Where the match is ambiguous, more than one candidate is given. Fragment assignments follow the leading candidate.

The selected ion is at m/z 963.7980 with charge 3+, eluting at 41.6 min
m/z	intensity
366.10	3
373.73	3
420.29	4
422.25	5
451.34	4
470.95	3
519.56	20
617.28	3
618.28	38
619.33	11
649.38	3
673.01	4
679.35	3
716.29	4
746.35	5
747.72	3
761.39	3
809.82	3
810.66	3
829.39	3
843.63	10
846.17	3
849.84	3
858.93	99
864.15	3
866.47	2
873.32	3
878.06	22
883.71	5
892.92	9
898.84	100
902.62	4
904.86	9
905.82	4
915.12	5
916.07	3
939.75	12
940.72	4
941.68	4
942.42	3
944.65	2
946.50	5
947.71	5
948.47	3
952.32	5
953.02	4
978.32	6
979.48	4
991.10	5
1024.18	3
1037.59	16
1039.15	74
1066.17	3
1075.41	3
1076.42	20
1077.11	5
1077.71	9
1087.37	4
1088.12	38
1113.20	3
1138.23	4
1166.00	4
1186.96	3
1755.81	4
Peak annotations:
451.34  y1 +K[TMTpro]
649.38  y3 +PT
746.35  y4 +P
373.73  y4(2+)
843.63  y5 +P
422.25  y5(2+)
470.95  y6(2+) +P
1037.59  y7 +P
519.56  y7(2+)
761.39  y11(2+)
1039.15  y16(2+)
420.29  b1 +[TMTpro]-D
716.29  b3 +ES[Phospho]
892.92  y14-H3PO4(2+)
941.68  y15-H3PO4(2+)
618.28  b3-H3PO4
1076.42  b7-H3PO4
878.06  b13-H3PO4(2+)
619.33  b3-H3PO4 M+1
Interpretation: [TMTpro]-DES[Phospho]PPPS[Phospho]PPPSYHPPPPPTK[TMTpro]
How sure: high, 90%
Close rivals: none
Mods: a TMTpro tag on the N-terminus, phosphorylation on S3, phosphorylation on S7 and a TMTpro tag on K20; Formula: C114[13C]14H193N25[15N]4O42P2; Calculated mass: 2888.3684 Da; Mass error: +1.3 ppm; Bonds covered: 10 of 19; Protein's organism: Mus musculus; Neutral mass: 2888.372 Da; Stretches of unproven order: E2-S3, P5-P9, P10-H13, P18-T19

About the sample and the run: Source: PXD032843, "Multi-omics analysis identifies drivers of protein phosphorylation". Organism: Mus musculus. Experimental condition: strain: Collaborative Cross strains (mixed in multiplex); material: kidney; treatment: fasted 6 hours; extract: Fe-NTA phosphopeptide enrichment; multiplexed samples: male and female mice of 58 Collaborative Cross strains plus pooled reference. The proteins were cleaved with trypsin. MS2 fragmentation method: CID. Fragments were measured at unit resolution, so match them within 0.5 m/z.